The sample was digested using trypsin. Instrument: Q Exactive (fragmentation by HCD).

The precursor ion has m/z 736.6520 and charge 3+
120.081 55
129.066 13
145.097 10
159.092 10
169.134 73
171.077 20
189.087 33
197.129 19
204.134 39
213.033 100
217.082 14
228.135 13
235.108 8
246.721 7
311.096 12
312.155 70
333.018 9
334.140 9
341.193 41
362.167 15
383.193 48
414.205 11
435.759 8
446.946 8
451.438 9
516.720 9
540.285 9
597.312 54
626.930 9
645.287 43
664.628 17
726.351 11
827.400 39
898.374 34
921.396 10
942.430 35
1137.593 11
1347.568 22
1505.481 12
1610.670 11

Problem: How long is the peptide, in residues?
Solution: It contains 20 residues.

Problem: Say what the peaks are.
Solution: int. PV-CO = 169.13, int. DPV = 312.16, Imm-F = 120.08, y6 = 597.31, int. PVDA = 383.19, int. PVDAFD = 645.29, y3 = 341.19, y8 = 827.40, y2 = 204.13, y9 = 942.43, y16²⁺ = 898.37, a2 = 189.09, y12 = 1347.57, int. PV = 197.13, y18³⁺ = 664.63, b2 = 217.08, int. GA = 129.07, y7 = 726.35, y8²⁺ = 414.21, int. DAF = 334.14, y5 = 540.29

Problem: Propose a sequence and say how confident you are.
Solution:
- TDPVDAFDFEEDTEGAQHGK | confident